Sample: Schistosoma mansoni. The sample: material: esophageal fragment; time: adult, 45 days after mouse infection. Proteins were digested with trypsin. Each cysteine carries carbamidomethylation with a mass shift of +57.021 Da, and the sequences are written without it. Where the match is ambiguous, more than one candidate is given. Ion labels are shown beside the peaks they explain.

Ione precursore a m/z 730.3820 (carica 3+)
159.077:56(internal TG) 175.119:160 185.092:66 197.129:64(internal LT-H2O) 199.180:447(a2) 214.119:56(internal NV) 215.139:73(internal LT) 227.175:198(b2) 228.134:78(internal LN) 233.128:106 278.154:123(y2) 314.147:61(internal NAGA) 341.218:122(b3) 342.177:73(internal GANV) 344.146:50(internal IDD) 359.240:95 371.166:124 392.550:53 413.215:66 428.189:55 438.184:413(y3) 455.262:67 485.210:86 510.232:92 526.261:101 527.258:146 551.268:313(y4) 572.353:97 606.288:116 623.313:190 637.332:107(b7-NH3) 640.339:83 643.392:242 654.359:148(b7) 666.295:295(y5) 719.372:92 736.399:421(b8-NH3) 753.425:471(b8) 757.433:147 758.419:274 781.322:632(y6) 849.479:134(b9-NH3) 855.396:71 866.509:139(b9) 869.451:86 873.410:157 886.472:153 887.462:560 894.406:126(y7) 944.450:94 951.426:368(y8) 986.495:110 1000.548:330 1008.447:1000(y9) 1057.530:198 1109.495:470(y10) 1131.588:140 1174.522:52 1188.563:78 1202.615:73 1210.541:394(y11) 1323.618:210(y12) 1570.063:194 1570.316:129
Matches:
#1 ILNAGANVILTTGGIDDLCMK (99%)
Molecular formula: C93H161N25O31S2; Mass error: +0.5 ppm; Explained intensity: 59%; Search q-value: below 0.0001; Order not shown by the fragments: A4-N7, M20-K21